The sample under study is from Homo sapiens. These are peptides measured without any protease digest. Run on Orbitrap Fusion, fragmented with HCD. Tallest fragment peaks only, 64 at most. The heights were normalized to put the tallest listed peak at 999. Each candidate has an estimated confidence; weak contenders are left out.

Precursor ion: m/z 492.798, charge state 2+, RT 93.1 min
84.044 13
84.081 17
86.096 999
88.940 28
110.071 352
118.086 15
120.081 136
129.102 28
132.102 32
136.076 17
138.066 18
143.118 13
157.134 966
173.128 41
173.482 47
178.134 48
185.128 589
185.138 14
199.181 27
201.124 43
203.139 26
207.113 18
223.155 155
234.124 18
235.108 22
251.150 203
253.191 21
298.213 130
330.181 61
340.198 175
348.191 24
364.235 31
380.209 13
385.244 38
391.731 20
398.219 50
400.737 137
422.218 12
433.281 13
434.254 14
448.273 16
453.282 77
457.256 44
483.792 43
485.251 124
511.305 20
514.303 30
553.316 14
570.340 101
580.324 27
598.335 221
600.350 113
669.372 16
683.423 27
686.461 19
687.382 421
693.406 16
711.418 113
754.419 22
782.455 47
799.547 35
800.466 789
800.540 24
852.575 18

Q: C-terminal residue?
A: L/I, that is, leucine or isoleucine.

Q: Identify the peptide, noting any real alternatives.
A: VVVSFLHAL (very high)

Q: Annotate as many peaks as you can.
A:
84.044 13 unassigned
84.081 17 unassigned
86.096 999 imm. L/I
88.940 28 unassigned
110.071 352 imm. H
118.086 15 unassigned
120.081 136 imm. F
129.102 28 unassigned
132.102 32 y1
136.076 17 unassigned
138.066 18 unassigned
143.118 13 unassigned
157.134 966 unassigned
173.128 41 unassigned
173.482 47 unassigned
178.134 48 unassigned
185.128 589 y2-18
185.138 14 unassigned
199.181 27 unassigned
201.124 43 unassigned
203.139 26 y2
207.113 18 unassigned
223.155 155 unassigned
234.124 18 unassigned
235.108 22 unassigned
251.150 203 unassigned
253.191 21 unassigned
298.213 130 b3
330.181 61 internal-SFL-18
340.198 175 y3
348.191 24 internal-SFL
364.235 31 unassigned
380.209 13 unassigned
385.244 38 b4
391.731 20 b7^2+
398.219 50 internal-FLH
400.737 137 unassigned
422.218 12 unassigned
433.281 13 unassigned
434.254 14 y8-18^2+
448.273 16 unassigned
453.282 77 y4
457.256 44 unassigned
483.792 43 p-18^2+
485.251 124 internal-SFLH
511.305 20 unassigned
514.303 30 b5-18
553.316 14 unassigned
570.340 101 unassigned
580.324 27 unassigned
598.335 221 unassigned
600.350 113 y5
669.372 16 y6-18
683.423 27 unassigned
686.461 19 unassigned
687.382 421 y6
693.406 16 unassigned
711.418 113 unassigned
754.419 22 unassigned
782.455 47 b7
799.547 35 unassigned
800.466 789 unassigned
800.540 24 unassigned
852.575 18 unassigned

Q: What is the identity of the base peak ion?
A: Peak at m/z 86.096, assigned imm. L/I: the immonium ion of leucine or isoleucine.

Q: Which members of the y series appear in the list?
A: y1, y2, y3, y4, y5 and y6.

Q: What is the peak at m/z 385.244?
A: At m/z 385.244 the ion is b4, which denotes the first 4 residues (VVVS), charge 1+.